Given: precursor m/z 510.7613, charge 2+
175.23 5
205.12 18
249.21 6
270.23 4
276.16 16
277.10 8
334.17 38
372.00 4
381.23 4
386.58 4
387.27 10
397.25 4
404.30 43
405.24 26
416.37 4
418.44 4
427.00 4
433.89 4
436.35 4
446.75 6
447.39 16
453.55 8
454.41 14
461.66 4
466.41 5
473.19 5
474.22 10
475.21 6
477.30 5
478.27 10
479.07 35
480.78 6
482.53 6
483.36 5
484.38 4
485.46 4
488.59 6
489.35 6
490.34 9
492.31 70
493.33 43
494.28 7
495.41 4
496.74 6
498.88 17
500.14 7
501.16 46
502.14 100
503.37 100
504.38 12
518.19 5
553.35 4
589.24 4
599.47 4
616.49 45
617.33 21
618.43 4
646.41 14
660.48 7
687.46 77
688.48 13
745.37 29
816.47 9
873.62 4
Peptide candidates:
* M[+15.9949]GEAIVQTR	almost certain, 99%
Mods: oxidation on M1 | Elemental formula: C41H73N13O15S | Bond coverage: 8 of 8 | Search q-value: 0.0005 | Residues whose order the peaks leave open: none
Peak annotations:
y1 +R	175.23
y2 +T	276.16
y3 +Q	404.30
y4 +V	503.37
y5 +I	616.49
y6 +A	687.46
y7 +E	816.47
y8 +G	873.62
b2 +M[+15.9949]G	205.12
b3 +E	334.17
b4 +A	405.24
b5 +I	518.19
b7 +VQ	745.37
y3-17 or b4-18	387.27
p-18^2+	502.14
y4 isotope	504.38
y6 isotope	688.48

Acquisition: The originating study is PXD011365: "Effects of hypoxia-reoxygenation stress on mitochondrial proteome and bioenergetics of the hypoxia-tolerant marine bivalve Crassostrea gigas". Sample species: Magallana gigas. Conditions of this sample: material: gill mitochondria. Cleavage enzyme: trypsin. Fragmentation used: CID. Fragment m/z values are accurate only to about 0.5.